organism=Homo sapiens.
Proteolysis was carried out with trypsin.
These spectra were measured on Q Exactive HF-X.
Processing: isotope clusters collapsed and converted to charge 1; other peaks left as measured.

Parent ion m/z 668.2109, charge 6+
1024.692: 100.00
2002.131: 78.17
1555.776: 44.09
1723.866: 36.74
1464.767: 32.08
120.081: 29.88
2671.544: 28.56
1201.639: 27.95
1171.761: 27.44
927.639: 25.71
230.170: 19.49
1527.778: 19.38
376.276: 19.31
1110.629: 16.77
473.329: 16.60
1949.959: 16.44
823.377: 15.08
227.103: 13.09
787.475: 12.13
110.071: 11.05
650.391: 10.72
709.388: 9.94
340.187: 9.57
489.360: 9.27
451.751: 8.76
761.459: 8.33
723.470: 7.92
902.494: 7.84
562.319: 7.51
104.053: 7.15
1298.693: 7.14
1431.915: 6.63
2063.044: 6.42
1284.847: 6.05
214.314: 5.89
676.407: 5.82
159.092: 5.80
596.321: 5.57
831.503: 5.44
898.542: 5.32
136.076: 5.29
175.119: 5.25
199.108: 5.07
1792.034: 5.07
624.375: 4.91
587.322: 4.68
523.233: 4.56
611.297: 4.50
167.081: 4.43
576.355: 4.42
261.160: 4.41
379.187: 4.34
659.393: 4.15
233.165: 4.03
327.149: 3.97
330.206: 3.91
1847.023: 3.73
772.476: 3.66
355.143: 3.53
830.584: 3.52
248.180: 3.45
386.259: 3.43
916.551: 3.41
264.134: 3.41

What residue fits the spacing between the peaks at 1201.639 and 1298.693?
The gap is 97.054, which matches proline (P), residue mass 97.053.

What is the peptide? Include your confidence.
[TMT6plex]-DK[TMT6plex]THTC[Carbamidomethyl]PPC[Carbamidomethyl]PAPELLGGPSVFLFPPK[TMT6plex]PK[TMT6plex]
Est. probability: 99%
Could also be: none

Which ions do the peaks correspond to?
y_1 at 376.276; y_2 at 473.329; y_3 at 830.584; y_4 at 927.639; y_5 at 1024.692; y_6 at 1171.761; y_7 at 1284.847; y_8 at 1431.915; b_6 at 1201.639; b_7 at 1298.693; b_9 at 1555.776; b_11 at 1723.866; b_13 at 1949.959; b_14 at 2063.044; a_9 at 1527.778; int PE-CO at 199.108; int PE at 227.103; int FL-CO at 233.165; int FL at 261.160; int PEL at 340.187; int C[Carbamidomethyl]PP at 355.143; int PPC[Carbamidomethyl]PA at 523.233; Imm-H at 110.071; Imm-F at 120.081; intact tag at 230.170

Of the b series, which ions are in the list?
b6, b7, b9, b11, b13 and b14.

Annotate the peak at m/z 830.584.
The ion at m/z 830.584 is y_3, corresponding to the last 3 residues (KPK), charge 1+.

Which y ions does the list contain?
y1, y2, y3, y4, y5, y6, y7 and y8.